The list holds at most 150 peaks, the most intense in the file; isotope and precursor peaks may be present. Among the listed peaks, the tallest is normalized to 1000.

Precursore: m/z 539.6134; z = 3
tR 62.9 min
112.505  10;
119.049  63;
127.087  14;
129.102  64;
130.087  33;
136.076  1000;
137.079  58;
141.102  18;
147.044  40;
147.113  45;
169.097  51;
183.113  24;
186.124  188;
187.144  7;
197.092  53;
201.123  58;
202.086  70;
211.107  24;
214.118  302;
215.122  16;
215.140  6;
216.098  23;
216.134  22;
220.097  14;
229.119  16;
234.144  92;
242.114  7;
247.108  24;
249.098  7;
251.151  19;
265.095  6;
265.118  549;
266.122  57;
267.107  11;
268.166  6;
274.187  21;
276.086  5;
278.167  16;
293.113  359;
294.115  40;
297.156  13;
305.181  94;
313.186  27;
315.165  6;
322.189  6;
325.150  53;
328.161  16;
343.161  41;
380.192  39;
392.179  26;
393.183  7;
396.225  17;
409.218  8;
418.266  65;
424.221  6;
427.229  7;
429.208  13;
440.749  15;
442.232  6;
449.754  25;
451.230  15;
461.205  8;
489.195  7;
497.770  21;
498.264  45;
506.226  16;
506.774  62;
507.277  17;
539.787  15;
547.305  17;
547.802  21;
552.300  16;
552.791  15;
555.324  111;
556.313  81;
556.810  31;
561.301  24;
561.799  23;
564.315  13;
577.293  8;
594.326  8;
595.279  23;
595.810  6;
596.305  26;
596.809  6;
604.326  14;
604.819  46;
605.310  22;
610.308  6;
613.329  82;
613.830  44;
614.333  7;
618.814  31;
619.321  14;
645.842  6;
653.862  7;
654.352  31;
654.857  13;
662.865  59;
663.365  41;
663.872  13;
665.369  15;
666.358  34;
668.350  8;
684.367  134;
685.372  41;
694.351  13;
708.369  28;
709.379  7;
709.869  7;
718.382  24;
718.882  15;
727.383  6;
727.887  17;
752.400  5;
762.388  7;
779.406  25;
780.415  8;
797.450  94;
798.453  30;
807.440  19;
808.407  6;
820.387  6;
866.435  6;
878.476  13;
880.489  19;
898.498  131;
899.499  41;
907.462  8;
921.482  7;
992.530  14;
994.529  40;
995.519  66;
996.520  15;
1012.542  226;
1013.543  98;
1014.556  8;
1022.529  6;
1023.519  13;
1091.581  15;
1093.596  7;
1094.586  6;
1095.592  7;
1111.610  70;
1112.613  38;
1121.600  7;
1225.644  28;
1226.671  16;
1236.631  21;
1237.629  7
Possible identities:
#1 YEVNVNTLEHLASK [firm, 99%]
Molecular formula: C71H113N19O24 | Theoretical neutral mass: 1615.8206 Da | Error: -1.4 ppm | Bonds covered: 13 of 13 | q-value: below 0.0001 | Protein: Multifunctional fusion protein (cysC, A1BAB6) | Measured neutral mass: 1615.818 Da | Residues whose order the peaks leave open: none
Interpreted peaks: y_1 147.113, y_2 234.144, y_3 305.181, y_4 418.266, y_5 555.324, y_5²⁺ 278.167, y_6 684.367, y_7 797.450, y_8 898.498, y_8²⁺ 449.754, y_9 1012.542, y_9²⁺ 506.774, y_10 1111.610, y_10²⁺ 556.313, y_11 1225.644, y_11²⁺ 613.329, y_12²⁺ 662.865, y_13²⁺ 727.383, b_2 293.113, b_3 392.179, b_4 506.226, b_7 820.387, y_1-H2O 129.102, y_1-NH3 130.087, y_2-H2O 216.134, y_4-NH3²⁺ 201.123, y_6-H2O 666.358, y_8-H2O 880.489, y_8-H2O²⁺ 440.749, y_9-H2O 994.529, y_9-NH3 995.519, y_9-H2O²⁺ 497.770, y_9-NH3²⁺ 498.264, y_10-H2O 1093.596, y_10-NH3 1094.586, y_10-H2O²⁺ 547.305, y_11-H2O²⁺ 604.326, y_11-NH3²⁺ 604.819, y_12-H2O²⁺ 653.862, y_12-NH3²⁺ 654.352, y_13-H2O²⁺ 718.382, b_4-NH3 489.195, a_2 265.118, int(VN-CO) 186.124, int(TL-CO) 187.144, int(EV-H2O) 211.107, int(VN) 214.118, int(TL) 215.140, int(NT) 216.098, int(EV) 229.119, int(EH-H2O) 249.098, int(HL) 251.151, int(EH) 267.107, int(VNT-H2O) 297.156, int(VNV) 313.186, int(VNT) 315.165, int(HLA) 322.189, int(EVN-H2O) 325.150, int(NVN) 328.161, int(EVN) 343.161, int(LEH) 380.192, int(HLAS) 409.218, int(VNVN) 427.229, int(NVNT) 429.208, int(EVNV) 442.232, int(EHLA) 451.230, immonium Y 136.076, immonium Y+i 137.079, int(VN)+i 215.122, a_2+i 266.122, b_2+i 294.115, b_3+i 393.183, y_9²⁺+i 507.277, y_10²⁺+i 556.810, y_11²⁺+i 613.830, y_11²⁺+2i 614.333, y_12-NH3²⁺+i 654.857, y_12²⁺+i 663.365, y_12²⁺+2i 663.872, y_6+i 685.372, y_13-H2O²⁺+i 718.882, y_7+i 798.453, y_8+i 899.499, y_9-NH3+i 996.520, y_9+i 1013.543, y_9+2i 1014.556, y_10-NH3+i 1095.592, y_10+i 1112.613

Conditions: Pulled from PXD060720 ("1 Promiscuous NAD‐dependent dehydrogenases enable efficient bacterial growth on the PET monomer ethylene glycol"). The sample derives from Paracoccus denitrificans SD1. Proteolysis: trypsin. The fragmentation method was HCD, and the measurements were made on Orbitrap Exploris 480.